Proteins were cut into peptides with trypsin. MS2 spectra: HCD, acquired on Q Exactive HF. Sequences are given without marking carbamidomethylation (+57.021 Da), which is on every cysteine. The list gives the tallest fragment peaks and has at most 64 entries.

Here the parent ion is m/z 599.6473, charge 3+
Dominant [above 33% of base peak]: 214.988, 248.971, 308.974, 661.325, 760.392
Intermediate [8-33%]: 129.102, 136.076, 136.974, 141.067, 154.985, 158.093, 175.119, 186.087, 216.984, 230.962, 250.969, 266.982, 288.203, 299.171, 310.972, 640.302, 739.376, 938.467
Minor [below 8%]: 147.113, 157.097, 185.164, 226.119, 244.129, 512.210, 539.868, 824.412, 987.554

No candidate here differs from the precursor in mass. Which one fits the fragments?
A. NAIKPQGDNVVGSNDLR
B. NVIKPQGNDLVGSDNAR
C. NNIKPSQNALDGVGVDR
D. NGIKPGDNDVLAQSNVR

The answer is A. Number of matched b and y ions: 7 for A, 1 for B, 1 for C and 1 for D.

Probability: 99%
Identified fragments: 175.12 y1+, 288.20 y2+, 661.33 y6+, 760.39 y7+, 186.09 b2+, 299.17 b3+, 938.47 b9+, 158.09 a2+, 226.12 int(VGS-H2O), 244.13 int(VGS), 512.21 int(PQGDN)